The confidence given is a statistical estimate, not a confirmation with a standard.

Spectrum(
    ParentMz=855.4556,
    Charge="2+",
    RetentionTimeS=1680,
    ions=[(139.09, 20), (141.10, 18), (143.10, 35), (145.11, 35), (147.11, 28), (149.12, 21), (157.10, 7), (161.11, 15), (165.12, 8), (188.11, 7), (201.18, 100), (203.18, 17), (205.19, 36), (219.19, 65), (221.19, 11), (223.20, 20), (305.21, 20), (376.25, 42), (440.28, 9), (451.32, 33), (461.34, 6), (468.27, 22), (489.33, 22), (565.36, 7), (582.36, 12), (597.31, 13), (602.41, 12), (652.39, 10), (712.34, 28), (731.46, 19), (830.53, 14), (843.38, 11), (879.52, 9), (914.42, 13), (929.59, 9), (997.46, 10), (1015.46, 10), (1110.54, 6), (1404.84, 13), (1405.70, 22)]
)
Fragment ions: 451.32 [y1 +K[iTRAQ8plex]], 582.36 [y2 +M], 468.27 [b1 +[iTRAQ8plex]-Y], 597.31 [b2 +E], 712.34 [b3 +D], 843.38 [b4 +M], 914.42 [b5 +A], 1015.46 [b6 +T], 997.46 [b6-H2O], 1110.54 [b7-H2O], 440.28 [a1], 305.21 [tag ion]
Likeliest peptide: [iTRAQ8plex]-YEDMATLMK[iTRAQ8plex]
Match confidence: very strong
Alternative assignments: none
Formula: C61[13C]14H124N16[15N]2O22S2
Monoisotopic mass: 1708.8989 Da
Mass error: -1.3 ppm
Bond coverage: 8 of 8
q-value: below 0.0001
Protein: Tyrosine 3-monooxygenase/tryptophan 5-monooxygenase activation protein, beta polypeptide like (A0A3Q1F606)
Protein positions: 22-30
Likely co-fragmented peptide: [iTRAQ8plex]-ALLEVVQSGGK[iTRAQ8plex], charge 2, m/z 855.02; its peaks: 489.33 [b2], 565.36 [y3], 602.41 [b3], 652.39 [y4], 731.46 [b4], 830.53 [b5], 929.59 [b6]

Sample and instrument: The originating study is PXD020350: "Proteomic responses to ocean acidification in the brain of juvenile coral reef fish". Organism of origin: Acanthochromis polyacanthus. The digesting enzyme was trypsin. MS used: Q Exactive HF.